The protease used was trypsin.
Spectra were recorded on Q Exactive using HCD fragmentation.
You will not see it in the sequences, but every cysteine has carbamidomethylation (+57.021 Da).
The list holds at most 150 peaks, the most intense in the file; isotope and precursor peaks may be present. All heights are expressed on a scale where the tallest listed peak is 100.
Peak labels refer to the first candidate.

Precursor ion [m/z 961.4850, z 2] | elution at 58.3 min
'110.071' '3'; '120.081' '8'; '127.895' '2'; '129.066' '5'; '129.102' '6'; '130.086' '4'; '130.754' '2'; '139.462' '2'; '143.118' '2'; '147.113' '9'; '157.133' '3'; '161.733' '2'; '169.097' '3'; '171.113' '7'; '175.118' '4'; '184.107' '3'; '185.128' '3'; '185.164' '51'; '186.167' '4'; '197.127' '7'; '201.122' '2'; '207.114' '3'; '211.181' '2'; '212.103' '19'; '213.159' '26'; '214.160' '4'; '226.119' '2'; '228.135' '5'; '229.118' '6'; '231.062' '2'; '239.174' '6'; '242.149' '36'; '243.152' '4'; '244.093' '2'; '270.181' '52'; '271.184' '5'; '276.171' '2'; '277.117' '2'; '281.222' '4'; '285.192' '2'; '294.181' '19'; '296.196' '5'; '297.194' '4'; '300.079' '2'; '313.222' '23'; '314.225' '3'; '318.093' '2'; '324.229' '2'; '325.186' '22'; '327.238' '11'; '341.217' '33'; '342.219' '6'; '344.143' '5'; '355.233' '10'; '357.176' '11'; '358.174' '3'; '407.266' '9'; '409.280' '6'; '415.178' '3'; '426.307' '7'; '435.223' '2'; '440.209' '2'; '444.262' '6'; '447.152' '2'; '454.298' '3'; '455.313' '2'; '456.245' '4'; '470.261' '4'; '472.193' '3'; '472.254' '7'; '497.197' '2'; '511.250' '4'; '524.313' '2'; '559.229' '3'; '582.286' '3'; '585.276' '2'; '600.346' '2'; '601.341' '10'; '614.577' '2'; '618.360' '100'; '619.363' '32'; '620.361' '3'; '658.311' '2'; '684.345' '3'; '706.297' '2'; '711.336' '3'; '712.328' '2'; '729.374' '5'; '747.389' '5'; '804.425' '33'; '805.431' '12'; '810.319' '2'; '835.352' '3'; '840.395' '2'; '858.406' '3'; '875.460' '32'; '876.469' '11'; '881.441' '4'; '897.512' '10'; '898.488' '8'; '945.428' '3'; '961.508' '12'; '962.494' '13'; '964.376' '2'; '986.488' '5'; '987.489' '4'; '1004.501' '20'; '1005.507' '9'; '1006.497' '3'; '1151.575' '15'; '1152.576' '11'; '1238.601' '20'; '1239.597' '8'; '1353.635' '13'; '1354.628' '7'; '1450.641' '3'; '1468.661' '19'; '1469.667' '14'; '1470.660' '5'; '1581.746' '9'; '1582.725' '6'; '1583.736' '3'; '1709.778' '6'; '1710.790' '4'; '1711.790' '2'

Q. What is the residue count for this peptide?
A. Its length is 18 residues.

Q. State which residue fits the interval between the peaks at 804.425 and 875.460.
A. Spacing 71.035 -> alanine (A), residue mass 71.037.

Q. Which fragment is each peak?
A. 147.113 = y1, 294.181 = y2, 407.266 = y3, 618.360 = y5, 804.425 = y7, 875.460 = y8, 1004.501 = y9, 1151.575 = y10, 1238.601 = y11, 1353.635 = y12, 1468.661 = y13, 1581.746 = y14, 213.159 = b2, 270.181 = b3, 341.217 = b4, 454.298 = b5, 129.102 = y1-H2O, 130.086 = y1-NH3, 276.171 = y2-H2O, 601.341 = y5-NH3, 986.488 = y9-H2O, 1450.641 = y13-H2O, 185.164 = a2, 313.222 = a4, 426.307 = a5, 129.066 = int(GA), 143.118 = int(LG-CO), 157.133 = int(AL-CO), 171.113 = int(LG), 184.107 = int(PN-CO), 185.128 = int(AL), 201.122 = int(LD-CO), 212.103 = int(PN), 228.135 = int(NL), 229.118 = int(LD), 231.062 = int(DD), 242.149 = int(LGA), 277.117 = int(FE), 318.093 = int(DDS), 325.186 = int(PNL), 344.143 = int(LDD), 355.233 = int(LGAL), 357.176 = int(GALD), 472.254 = int(PNLF), 120.081 = imm(F), 186.167 = a2 13C, 214.160 = b2 13C, 243.152 = int(LGA) 13C, 271.184 = b3 13C, 314.225 = a4 13C, 342.219 = b4 13C, 619.363 = y5 13C, 620.361 = y5 13C2, 805.431 = y7 13C, 876.469 = y8 13C, 987.489 = y9-H2O 13C, 1005.507 = y9 13C, 1152.576 = y10 13C, 1239.597 = y11 13C, 1354.628 = y12 13C, 1469.667 = y13 13C, 1470.660 = y13 13C2

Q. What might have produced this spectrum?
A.
1. VLGALDDSFEAGEPNLFK, probability 0.99